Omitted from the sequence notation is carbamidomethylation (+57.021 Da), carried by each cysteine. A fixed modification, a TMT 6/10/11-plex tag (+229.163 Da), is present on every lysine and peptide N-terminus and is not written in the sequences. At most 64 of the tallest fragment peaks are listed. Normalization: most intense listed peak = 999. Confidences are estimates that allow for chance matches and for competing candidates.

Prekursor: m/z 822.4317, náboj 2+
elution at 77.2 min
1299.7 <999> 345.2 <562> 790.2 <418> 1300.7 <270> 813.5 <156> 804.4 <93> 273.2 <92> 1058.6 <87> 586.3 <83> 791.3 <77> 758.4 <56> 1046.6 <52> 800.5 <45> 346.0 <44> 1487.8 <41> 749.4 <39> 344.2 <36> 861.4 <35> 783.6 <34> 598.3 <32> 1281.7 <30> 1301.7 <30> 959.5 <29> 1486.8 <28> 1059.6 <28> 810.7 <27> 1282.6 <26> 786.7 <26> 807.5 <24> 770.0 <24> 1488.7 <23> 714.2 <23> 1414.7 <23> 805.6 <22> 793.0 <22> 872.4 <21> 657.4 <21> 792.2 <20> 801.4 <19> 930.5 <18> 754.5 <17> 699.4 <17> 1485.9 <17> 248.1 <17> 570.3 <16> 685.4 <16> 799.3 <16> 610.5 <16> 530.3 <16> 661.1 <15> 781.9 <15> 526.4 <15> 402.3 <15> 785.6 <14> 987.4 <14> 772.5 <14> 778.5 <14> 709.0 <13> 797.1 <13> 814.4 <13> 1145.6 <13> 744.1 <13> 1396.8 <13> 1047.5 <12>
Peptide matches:
* N(+0.98)GPVSSGTGAPGSLGR (confidence 80%)
Matched peaks: {"586.3": "y6", "714.2": "y8 +GA", "872.4": "y10 +GT", "1046.6": "y12 +SS", "1299.7": "y15 +GPV", "598.3": "b4", "930.5": "b8", "1058.6": "b10 +GA", "345.2": "b1 or y3", "813.5": "prec-H2O++", "1047.5": "y12 13C", "1059.6": "b10 13C", "1300.7": "y15 13C"}

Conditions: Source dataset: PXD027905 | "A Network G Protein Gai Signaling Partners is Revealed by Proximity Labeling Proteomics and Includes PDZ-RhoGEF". This one is from Homo sapiens. Proteins were subjected to digestion with trypsin. The spectra come from Orbitrap Fusion, and fragmentation was by CID. MS2 resolution: low (0.5 m/z tolerance).